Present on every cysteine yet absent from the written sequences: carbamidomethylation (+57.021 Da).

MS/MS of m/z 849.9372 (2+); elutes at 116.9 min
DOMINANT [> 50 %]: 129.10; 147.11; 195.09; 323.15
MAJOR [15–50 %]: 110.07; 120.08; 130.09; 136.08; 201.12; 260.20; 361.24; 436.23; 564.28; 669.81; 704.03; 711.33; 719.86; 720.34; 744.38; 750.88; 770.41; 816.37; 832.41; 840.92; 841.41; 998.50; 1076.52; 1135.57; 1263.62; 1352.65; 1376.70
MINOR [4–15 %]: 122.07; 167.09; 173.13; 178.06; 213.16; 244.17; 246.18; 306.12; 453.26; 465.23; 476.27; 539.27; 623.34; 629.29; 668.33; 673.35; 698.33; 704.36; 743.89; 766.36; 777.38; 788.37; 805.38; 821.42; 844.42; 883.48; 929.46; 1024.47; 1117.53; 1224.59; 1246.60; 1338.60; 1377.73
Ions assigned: 147.11 is y(1); 260.20 is y(2); 361.24 is y(3); 476.27 is y(4); 623.34 is y(5); 770.41 is y(6); 883.48 is y(7); 998.50 is y(8); 1135.57 is y(9); 1263.62 is y(10); 1376.70 is y(11); 821.42 is y(13)^2; 195.09 is b(2); 323.15 is b(3); 436.23 is b(4); 564.28 is b(5); 816.37 is b(7); 929.46 is b(8); 465.23 is b(8)^2; 1076.52 is b(9); 1338.60 is b(11); 669.81 is b(11)^2; 720.34 is b(12)^2; 129.10 is y(1)-H2O; 130.09 is y(1)-NH3; 1246.60 is y(10)-NH3; 743.89 is y(12)-H2O^2; 744.38 is y(12)-NH3^2; 306.12 is b(3)-NH3; 711.33 is b(12)-H2O^2; 167.09 is a(2); 840.92 is prec-H2O^2; 841.41 is prec-NH3^2; 110.07 is Imm-H; 120.08 is Imm-F
ID: GHQLQHDLFFDTLK [0.99]
Elemental formula: C78H115N21O22
Theoretical neutral mass: 1697.8526 Da
Precursor mass error: +4.3 ppm
Cleavages seen: 13 of 13
From protein: Glycine dehydrogenase (decarboxylating), mitochondrial (GLDC, P23378)
Measured neutral mass: 1697.860 Da

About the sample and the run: Species sampled: Homo sapiens. Sample conditions: method: Q Exactive, LC-MS/MS. Fragmentation was carried out by HCD.